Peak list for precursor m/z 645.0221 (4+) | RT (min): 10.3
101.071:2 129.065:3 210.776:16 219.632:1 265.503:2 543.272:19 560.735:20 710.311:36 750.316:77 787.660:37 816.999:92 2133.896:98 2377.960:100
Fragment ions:
  710.311 y14++
  2133.896 y21
  750.316 y22+++
  2377.960 y23
  816.999 y24+++
  129.065 b2
  101.071 a2
Sequences that fit:
- GAAEDGGREAEDEEGDREGEGASAGR | weak

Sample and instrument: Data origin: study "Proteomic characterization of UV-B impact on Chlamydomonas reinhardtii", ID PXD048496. Source organism: Chlamydomonas reinhardtii. Sample conditions: material: cells, membrane-enriched pellet; treatment: UV-B; time: 16 h; medium: High Salt Medium. Digestion of the proteins employed trypsin. What were the spectra measured on? Q Exactive HF.